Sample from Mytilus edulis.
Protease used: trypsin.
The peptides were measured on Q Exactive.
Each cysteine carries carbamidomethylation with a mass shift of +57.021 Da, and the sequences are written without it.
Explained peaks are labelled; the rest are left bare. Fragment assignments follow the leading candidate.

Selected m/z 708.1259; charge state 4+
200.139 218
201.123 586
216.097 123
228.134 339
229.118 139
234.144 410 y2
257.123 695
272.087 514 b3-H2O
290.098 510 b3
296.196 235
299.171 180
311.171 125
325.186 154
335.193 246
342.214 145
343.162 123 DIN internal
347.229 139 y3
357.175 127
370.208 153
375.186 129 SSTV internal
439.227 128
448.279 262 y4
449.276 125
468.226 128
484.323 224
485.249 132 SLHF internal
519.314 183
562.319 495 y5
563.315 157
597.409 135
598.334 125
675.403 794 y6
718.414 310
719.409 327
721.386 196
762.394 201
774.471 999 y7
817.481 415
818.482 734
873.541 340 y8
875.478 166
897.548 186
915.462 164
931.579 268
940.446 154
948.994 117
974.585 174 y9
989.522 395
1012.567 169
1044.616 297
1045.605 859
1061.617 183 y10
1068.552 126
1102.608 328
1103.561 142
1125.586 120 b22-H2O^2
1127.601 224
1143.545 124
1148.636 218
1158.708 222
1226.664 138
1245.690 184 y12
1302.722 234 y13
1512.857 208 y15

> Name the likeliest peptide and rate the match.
{"SSDINGMSLHFKPIGPSSTVVLNTLSK": "99%"}

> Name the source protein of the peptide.
Galectin (MEDL_20561, A0A8S3RA59), residues 75 to 101.

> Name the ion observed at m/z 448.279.
You are looking at y4 at m/z 448.279, which corresponds to the last 4 residues (TLSK), charge 1+.

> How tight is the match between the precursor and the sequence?
Theoretical m/z 708.1258; mass error +0.1 ppm.

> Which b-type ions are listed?
b3.